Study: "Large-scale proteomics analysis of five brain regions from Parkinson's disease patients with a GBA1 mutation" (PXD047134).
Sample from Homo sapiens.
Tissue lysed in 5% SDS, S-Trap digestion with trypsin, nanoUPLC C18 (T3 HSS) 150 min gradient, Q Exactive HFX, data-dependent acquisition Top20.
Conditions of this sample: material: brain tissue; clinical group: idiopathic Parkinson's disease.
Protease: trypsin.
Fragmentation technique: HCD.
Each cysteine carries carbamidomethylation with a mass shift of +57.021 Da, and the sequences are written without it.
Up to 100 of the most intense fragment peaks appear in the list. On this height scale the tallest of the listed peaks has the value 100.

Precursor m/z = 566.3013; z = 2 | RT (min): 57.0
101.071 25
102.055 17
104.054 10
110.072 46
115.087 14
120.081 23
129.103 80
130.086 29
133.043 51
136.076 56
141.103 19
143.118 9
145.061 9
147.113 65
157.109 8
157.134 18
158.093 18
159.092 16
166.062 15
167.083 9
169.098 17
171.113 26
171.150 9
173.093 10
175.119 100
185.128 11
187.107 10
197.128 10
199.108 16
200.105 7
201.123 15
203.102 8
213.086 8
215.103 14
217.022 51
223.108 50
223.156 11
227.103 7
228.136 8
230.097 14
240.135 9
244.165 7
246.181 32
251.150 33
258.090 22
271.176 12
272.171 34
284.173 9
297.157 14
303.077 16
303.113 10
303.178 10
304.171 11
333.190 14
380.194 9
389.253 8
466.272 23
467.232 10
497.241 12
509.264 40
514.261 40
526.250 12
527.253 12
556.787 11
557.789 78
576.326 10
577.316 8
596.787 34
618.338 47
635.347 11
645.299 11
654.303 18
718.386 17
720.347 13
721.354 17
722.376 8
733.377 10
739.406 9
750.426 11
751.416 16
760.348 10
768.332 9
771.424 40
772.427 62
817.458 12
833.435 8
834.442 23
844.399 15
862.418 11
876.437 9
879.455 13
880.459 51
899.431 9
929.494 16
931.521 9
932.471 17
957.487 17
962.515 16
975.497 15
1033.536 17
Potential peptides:
  RLEDMQALR	near certain, 99%
Modified residues: none | Chemical formula: C46H82N16O15S | Explained intensity: 22% | Bonds covered: 7 of 8 | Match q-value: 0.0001 | Source protein: Misshapen-like kinase 1 (MINK1, Q8N4C8) | Precursor neutral mass: 1130.588 Da
Explained peaks: 101.071 [immonium Q], 102.055 [immonium E], 104.054 [immonium M], 157.109 [y1-H2O], 158.093 [y1-NH3], 175.119 [y1], 271.176 [y2-NH3], 497.241 [b4-NH3], 514.261 [b4], 557.789 [precursor-NH3²⁺], 618.338 [y5], 645.299 [b5], 733.377 [y6], 844.399 [b7], 862.418 [y7], 929.494 [a8], 957.487 [b8], 975.497 [y8]